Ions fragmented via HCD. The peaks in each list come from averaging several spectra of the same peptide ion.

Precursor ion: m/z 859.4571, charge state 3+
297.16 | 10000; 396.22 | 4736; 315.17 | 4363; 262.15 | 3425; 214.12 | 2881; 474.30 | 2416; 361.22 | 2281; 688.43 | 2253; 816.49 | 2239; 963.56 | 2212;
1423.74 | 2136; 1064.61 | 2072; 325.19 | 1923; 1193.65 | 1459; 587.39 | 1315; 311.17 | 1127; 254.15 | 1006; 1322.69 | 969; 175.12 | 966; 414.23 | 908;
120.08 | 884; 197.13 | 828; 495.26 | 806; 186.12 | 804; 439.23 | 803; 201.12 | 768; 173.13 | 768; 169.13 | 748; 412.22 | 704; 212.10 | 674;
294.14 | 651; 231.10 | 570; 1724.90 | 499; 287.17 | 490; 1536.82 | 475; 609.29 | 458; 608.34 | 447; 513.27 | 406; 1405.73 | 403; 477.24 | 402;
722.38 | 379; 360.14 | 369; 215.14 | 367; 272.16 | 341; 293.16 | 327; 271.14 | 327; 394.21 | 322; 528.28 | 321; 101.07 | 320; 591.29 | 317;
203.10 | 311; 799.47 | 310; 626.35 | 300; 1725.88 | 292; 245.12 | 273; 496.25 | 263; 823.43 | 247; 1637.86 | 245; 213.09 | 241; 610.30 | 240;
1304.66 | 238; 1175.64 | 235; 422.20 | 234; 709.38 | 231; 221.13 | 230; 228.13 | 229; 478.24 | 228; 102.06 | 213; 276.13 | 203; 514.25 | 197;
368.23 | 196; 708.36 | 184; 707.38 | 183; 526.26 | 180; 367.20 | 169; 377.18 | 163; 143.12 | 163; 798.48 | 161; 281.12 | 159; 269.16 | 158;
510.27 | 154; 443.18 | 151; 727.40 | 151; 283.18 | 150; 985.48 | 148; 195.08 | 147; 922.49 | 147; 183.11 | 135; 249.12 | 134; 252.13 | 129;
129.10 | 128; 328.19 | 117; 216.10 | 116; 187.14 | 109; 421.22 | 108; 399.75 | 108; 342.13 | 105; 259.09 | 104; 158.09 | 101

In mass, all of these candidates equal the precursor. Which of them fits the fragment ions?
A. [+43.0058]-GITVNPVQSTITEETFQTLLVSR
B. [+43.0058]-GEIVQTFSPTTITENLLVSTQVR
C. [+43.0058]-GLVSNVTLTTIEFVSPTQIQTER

Option A, [+43.0058]-GITVNPVQSTITEETFQTLLVSR.

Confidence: 99%
Assignments:
101.07 → immonium Q
102.06 → immonium E
120.08 → immonium F
158.09 → y1-NH3
169.13 → PV-CO internal
173.13 → TV-CO internal
175.12 → y1
183.11 → TV-H2O internal
186.12 → a2
187.14 → IT-CO internal
197.13 → PV internal
201.12 → TV internal
203.10 → TE-CO internal
212.10 → NP internal
213.09 → TE-H2O internal
214.12 → b2
215.14 → IT internal
216.10 → QS internal
221.13 → TF-CO internal
228.13 → VQ internal
231.10 → TE internal
245.12 → y2-NH3
249.12 → TF internal
259.09 → EE internal
262.15 → y2
276.13 → FQ internal
287.17 → a3
297.16 → b3-H2O
311.17 → VNP internal
315.17 → b3
325.19 → PVQ internal
342.13 → TEE-H2O internal
360.14 → TEE internal
361.22 → y3
377.18 → TFQ internal
396.22 → b4-H2O
399.75 → y7-H2O++
412.22 → TVNP internal
414.23 → b4
439.23 → NPVQ internal
474.30 → y4
510.27 → b5-H2O
513.27 → PVQST internal
528.28 → b5
587.39 → y5
626.35 → PVQSTI internal
688.43 → y6
707.38 → b7-NH3
798.48 → y7-H2O
799.47 → y7-NH3
816.49 → y7
963.56 → y8
1064.61 → y9
1175.64 → y10-H2O
1193.65 → y10
1322.69 → y11
1405.73 → y12-H2O
1423.74 → y12
1536.82 → y13
1637.86 → y14
1724.90 → y15
1725.88 → y15 M+1